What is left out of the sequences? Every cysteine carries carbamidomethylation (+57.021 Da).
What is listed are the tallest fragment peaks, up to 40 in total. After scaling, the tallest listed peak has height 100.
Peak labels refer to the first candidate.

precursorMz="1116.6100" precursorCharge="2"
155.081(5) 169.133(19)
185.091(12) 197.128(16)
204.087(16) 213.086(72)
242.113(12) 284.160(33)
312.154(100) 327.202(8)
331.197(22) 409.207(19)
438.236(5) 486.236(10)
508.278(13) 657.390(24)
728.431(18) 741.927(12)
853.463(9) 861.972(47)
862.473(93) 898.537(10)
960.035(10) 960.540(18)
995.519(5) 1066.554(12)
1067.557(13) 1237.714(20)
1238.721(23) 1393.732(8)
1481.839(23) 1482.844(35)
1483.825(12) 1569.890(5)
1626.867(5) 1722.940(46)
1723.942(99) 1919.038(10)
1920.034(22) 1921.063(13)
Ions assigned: 242.113: internal PGS; 327.202: internal PTK; 331.197: y3; 438.236: internal PVPGS; 486.236: internal PGSPF; 657.390: y6; 728.431: y7; 853.463: y17-NH3^2; 861.972: y17^2; 862.473: y17^2+i; 898.537: y9; 960.035: y19^2; 960.540: y19^2+i; 1237.714: y12; 1238.721: y12+i; 1481.839: y14; 1482.844: y14+i; 1722.940: y17; 1919.038: y19
Best candidate: [Acetyl]-DGVPVPGSPFPLEAVAPTKPSK - strong
Molecular formula: C103H162N24O31; Mass error: +9.7 ppm; Intensity explained: 46%; Neutral mass: 2231.205 Da

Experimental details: Organism(s): Homo sapiens. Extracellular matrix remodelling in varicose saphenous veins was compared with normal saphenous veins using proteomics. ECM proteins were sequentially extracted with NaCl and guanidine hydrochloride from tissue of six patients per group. Sample details: material: saphenous vein tissue; clinical group: varicose vein; extract: 4 M guanidine hydrochloride extract. Ion dissociation was performed by HCD.